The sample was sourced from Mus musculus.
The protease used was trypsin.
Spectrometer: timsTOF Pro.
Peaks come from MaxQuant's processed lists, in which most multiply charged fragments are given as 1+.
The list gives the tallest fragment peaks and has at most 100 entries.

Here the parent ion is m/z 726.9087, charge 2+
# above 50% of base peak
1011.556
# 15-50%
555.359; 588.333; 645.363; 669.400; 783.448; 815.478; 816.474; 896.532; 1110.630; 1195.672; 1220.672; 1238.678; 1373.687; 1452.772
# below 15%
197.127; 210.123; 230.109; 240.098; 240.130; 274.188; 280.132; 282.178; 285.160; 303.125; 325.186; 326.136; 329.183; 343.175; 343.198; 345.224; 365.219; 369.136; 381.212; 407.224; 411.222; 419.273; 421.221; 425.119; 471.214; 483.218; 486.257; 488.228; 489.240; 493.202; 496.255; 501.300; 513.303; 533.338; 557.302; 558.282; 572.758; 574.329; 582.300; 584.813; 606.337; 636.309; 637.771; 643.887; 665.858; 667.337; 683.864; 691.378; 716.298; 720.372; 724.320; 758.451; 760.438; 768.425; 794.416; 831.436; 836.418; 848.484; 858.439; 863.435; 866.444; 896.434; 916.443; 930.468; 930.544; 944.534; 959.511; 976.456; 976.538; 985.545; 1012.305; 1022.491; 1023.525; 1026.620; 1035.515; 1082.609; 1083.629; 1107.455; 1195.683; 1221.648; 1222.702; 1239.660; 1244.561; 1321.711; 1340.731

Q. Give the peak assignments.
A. 274.188 (y2 +VR) | 345.224 (y3 +A) | 555.359 (y5 +PI) | 669.400 (y6 +N) | 783.448 (y7 +N) | 896.532 (y8 +L) | 1011.556 (y9 +D) | 1110.630 (y10 +V) | 1238.678 (y11 +Q) | 343.198 (b3 +LTQ) | 557.302 (b5 +VD) | 1220.672 (y11-H2O) | 1221.648 (y11-NH3) | 1321.711 (y12-H2O) | 197.127 (b2-H2O) | 325.186 (b3-H2O) | 329.183 (internal-TQV)

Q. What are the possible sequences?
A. LTQVDLNNPIAVR, probability 0.99

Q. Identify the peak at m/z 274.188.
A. The signal at m/z 274.188 is annotated y2: the last 2 residues (VR), charge 1+.

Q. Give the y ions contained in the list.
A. y2, y3, y5, y6, y7, y8, y9, y10 and y11.